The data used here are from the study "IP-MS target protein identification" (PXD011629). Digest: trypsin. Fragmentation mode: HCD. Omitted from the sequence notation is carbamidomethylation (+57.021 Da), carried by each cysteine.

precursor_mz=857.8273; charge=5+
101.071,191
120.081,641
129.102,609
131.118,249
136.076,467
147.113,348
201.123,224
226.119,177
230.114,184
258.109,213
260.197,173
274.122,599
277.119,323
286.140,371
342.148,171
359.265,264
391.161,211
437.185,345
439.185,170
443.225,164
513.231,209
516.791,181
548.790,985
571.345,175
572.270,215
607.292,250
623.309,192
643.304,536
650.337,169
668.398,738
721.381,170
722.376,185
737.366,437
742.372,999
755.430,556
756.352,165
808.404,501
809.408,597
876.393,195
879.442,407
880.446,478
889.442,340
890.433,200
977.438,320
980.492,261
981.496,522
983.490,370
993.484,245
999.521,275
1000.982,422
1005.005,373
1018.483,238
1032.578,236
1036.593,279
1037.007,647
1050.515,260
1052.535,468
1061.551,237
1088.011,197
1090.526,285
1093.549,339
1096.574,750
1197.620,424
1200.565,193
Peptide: ADKQEAVFENLDKPGETQVISYEM[Oxidation]LHVTPPM[Oxidation]SPPDVLK (99%)
Formula: C189H298N46O63S2 | Error: +0.7 ppm | Explained intensity: 62% | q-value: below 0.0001 | Source protein: Sulfide:quinone oxidoreductase, mitochondrial (SQOR, Q9Y6N5) | Precursor neutral mass: 4284.100 Da | Stretches of unproven order: A1-Q4, N10-L11, D12-Q18, Y22-V27, P30-M31, P34-D35
Peak identities:
immonium Q	101.071
immonium F	120.081
y1-18	129.102
immonium Y	136.076
y1	147.113
internal-IS	201.123
internal-TQ	230.114
internal-QE	258.109
y2	260.197
internal-FE	277.119
internal-PPM[Oxidation]	342.148
y3	359.265
internal-FEN	391.161
b4	443.225
internal-PGETQ	513.231
y10-64(2+)	516.791
y10(2+)	548.790
y5	571.345
b5	572.270
b11(2+)	623.309
b6	643.304
y6	668.398
b7	742.372
y7	755.430
b8	889.442
y17(2+)	993.484
y9	999.521
b18(2+)	1000.982
y18-64(2+)	1005.005
b9	1018.483
y10-64	1032.578
y18(2+)	1037.007
b19(2+)	1050.515
y19-64(2+)	1061.551
y19(2+)	1093.549
y10	1096.574
y11	1197.620